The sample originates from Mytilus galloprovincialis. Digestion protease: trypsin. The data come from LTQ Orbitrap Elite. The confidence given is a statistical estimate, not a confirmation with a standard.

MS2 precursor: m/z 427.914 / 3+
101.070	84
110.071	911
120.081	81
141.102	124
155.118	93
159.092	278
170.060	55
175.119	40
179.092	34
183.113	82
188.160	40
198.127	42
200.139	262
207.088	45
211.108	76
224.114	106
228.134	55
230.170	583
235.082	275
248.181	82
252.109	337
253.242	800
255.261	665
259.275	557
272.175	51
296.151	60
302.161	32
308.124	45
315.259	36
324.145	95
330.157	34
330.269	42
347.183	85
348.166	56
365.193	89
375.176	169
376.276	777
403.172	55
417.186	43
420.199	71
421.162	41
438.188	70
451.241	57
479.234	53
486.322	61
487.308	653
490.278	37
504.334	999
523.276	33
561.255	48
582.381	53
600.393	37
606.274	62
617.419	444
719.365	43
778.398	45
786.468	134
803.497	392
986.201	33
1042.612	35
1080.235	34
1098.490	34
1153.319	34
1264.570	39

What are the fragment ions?
  376.28 y1 +K(tmt)
  504.33 y2 +Q
  617.42 y3 +I
  803.50 y4 +W
  228.13 b2 +NL
  479.23 b4 +NH
  778.40 b6 +WI
  486.32 y2-H2O
  487.31 y2-NH3
  600.39 y3-NH3
  786.47 y4-NH3
  211.11 b2-NH3
  200.14 a2
  451.24 a4
  224.11 internal NH-CO
  252.11 internal NH
  296.15 internal HW-CO
  324.15 internal HW
  365.19 internal LNH
  438.19 internal NHW
  101.07 immonium Q
  110.07 immonium H
  159.09 immonium W
  230.17 whole tag

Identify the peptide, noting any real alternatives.
NLNHWIQK(tmt), 99%